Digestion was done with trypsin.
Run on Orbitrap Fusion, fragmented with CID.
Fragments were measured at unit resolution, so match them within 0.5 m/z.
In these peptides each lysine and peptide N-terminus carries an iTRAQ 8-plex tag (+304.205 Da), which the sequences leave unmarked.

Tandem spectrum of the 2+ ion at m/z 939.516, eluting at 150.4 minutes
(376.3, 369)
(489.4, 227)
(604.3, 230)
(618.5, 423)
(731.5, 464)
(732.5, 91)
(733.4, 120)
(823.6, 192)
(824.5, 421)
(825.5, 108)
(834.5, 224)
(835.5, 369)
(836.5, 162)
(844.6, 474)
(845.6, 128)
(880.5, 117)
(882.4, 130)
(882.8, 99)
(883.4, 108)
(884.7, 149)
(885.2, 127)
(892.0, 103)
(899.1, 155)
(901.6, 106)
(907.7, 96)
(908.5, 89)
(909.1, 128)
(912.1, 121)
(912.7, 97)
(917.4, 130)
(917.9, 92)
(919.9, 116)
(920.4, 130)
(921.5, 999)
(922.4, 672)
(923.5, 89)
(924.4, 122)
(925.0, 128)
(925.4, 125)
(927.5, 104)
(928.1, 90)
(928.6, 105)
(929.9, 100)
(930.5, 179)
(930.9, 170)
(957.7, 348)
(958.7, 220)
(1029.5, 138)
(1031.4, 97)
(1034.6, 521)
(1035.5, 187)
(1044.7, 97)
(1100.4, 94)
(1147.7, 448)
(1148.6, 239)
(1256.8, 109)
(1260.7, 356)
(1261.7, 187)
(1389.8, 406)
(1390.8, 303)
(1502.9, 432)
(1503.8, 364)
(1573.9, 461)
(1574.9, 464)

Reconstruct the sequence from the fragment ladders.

Converting the precursor at m/z 939.516 (2+) to neutral mass gives 1877.017 Da.

The y series goes from the C-terminus, and its starting value is water plus a proton (19.018):
y 604.3: +585.3 = a gap of unknown composition
y 733.4: +129.1 = E
y 834.5: +101.1 = T
y 921.5: +87.0 = S
y 1034.6: +113.1 = L/I
y 1147.7: +113.1 = L/I
y 1260.7: +113.0 = L/I
y 1389.8: +129.1 = E
y 1502.9: +113.1 = L/I
Beyond the last y ion, up to the whole peptide (MH+): 375.1 = A with the terminal +304.21

b series, read from the N-terminus, starting from a proton (1.007):
b1 376.3: +375.3 = A with the terminal +304.21
b2 489.4: +113.1 = L/I
b3 618.5: +129.1 = E
b4 731.5: +113.0 = L/I
b5 844.6: +113.1 = L/I
b6 957.7: +113.1 = L/I
b7 1044.7: +87.0 = S

From these steps alone: ALELLLSTE<gap 585.3>. L = Leu or Ile.

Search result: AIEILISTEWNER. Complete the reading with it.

585.3: WNER, 585.266 by calculation
The whole peptide comes to 1877.020 Da, against 1877.017 measured.

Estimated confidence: 0.99
Ion assignments:
ion	m/z
y4	604.3
y5 +E	733.4
y6 +T	834.5
y7 +S	921.5
y8 +I	1034.6
y9 +L	1147.7
y10 +I	1260.7
y11 +E	1389.8
y12 +I	1502.9
b1 +A	376.3
b2 +I	489.4
b3 +E	618.5
b4 +I	731.5
b5 +L	844.6
b6 +I	957.7
b7 +S	1044.7
b9-H2O	1256.8
parent-H2O^2+	930.5
b4 isotope	732.5
b5 isotope	845.6
y7 isotope	922.4
b6 isotope	958.7
y8 isotope	1035.5
y9 isotope	1148.6
y10 isotope	1261.7
y11 isotope	1390.8
y12 isotope	1503.8